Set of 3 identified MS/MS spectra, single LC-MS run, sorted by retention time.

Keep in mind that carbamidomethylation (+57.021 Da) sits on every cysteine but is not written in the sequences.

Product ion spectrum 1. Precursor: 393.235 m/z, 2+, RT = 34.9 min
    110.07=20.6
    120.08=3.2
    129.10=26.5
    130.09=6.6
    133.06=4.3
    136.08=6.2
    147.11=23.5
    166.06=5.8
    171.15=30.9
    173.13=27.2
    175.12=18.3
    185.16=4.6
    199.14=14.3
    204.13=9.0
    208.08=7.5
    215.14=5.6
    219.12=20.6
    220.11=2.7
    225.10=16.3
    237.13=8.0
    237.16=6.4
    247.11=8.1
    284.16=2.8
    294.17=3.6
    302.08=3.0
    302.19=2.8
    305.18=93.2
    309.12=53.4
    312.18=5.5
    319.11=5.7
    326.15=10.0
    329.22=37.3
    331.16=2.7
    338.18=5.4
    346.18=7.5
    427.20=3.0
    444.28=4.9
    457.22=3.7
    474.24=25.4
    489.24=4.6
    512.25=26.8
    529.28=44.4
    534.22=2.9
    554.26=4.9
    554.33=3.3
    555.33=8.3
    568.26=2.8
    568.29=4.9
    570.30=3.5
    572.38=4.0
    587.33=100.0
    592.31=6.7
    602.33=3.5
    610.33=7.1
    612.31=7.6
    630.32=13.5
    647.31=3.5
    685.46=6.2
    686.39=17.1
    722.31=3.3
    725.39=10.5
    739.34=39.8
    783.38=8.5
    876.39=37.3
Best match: VVLQNGR
Posterior probability: 99%
Runners-up: none in contention
Mods: none
Chemical formula: C33H60N12O10
Monoisotopic mass: 784.4555 Da
Matched intensity: 25%
Assigned peaks: 171.15 (a2); 175.12 (y1); 199.14 (b2); 294.17 (y5^2); 346.18 (y3); 457.22 (y4-17); 474.24 (y4); 554.33 (b5); 570.30 (y5-17); 587.33 (y5); 686.39 (y6)

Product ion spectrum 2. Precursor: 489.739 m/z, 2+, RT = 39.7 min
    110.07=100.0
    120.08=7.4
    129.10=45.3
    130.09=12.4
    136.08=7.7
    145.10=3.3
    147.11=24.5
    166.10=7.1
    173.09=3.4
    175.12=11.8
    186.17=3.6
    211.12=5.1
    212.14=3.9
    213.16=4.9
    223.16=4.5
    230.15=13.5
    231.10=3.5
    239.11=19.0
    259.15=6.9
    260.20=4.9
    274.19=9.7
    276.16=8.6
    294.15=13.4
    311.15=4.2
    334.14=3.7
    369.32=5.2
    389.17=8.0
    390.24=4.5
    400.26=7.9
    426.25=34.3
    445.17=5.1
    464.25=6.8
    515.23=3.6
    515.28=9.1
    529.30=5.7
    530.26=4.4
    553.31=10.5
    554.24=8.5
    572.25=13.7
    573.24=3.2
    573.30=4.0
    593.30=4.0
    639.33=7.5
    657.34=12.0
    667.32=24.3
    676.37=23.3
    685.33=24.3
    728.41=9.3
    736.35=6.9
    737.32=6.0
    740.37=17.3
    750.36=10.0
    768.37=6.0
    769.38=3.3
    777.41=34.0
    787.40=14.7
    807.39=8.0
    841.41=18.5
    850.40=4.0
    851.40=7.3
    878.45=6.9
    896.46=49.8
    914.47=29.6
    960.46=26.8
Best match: HTFEGLM[Oxidation]K
Posterior probability: 99%
Runners-up: none in contention
Mods: oxidation on M7
Chemical formula: C43H67N11O13S
Monoisotopic mass: 977.4641 Da
Matched intensity: 55%
Assigned peaks: 110.07 (H immonium); 120.08 (F immonium); 129.10 (y1-18); 130.09 (y1-17); 147.11 (y1); 211.12 (a2); 230.15 (y2-64); 239.11 (b2); 294.15 (y2); 334.14 (internal FEG); 400.26 (y4-64); 464.25 (y4); 515.23 (b4); 529.30 (y5-64); 554.24 (b5-18); 572.25 (b5); 593.30 (y5); 657.34 (a6); 667.32 (b6-18); 676.37 (y6-64); 685.33 (b6); 740.37 (y6); 768.37 (b7-64); 777.41 (y7-64); 841.41 (y7)

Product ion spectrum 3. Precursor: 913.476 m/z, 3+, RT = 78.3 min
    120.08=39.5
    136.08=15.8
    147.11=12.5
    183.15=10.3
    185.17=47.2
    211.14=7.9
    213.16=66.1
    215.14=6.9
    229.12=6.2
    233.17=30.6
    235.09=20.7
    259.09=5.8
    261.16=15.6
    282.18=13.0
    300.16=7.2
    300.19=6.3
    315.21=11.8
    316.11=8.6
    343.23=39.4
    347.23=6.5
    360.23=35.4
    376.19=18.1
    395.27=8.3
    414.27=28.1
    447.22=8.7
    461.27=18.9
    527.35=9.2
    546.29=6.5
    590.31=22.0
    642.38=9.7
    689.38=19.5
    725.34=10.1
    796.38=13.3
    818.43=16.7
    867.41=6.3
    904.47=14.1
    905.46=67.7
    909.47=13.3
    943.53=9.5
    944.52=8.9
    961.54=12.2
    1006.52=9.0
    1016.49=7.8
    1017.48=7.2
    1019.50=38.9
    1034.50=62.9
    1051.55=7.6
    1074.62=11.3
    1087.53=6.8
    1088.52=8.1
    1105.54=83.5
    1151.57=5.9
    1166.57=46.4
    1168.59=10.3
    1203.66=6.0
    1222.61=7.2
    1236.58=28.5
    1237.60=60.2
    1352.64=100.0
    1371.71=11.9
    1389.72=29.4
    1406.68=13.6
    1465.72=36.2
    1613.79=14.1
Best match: LVSIFNSSLIEEGLMAESEVENTVK
Posterior probability: 90%
Runners-up: none in contention
Mods: none
Chemical formula: C119H196N28O43S
Monoisotopic mass: 2737.3732 Da
Matched intensity: 53%
Assigned peaks: 120.08 (F immonium); 147.11 (y1); 185.17 (a2); 213.16 (b2); 229.12 (internal EV); 233.17 (internal IF-28); 259.09 (internal EE); 261.16 (internal IF); 282.18 (b3-18); 300.16 (internal EGL); 300.19 (b3); 316.11 (internal EEG); 347.23 (y3); 395.27 (b4-18); 461.27 (y4); 590.31 (y5); 689.38 (y6); 818.43 (y7); 905.46 (y8); 943.53 (b9-18); 961.54 (b9); 1016.49 (y9-18); 1017.48 (y9-17); 1034.50 (y9); 1074.62 (b10); 1087.53 (y10-18); 1088.52 (y10-17); 1105.54 (y10); 1203.66 (b11); 1236.58 (y11); 1371.71 (b13-18); 1389.72 (b13); 1406.68 (y13)

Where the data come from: Digestion was done with trypsin. Spectra from Orbitrap Exploris 480.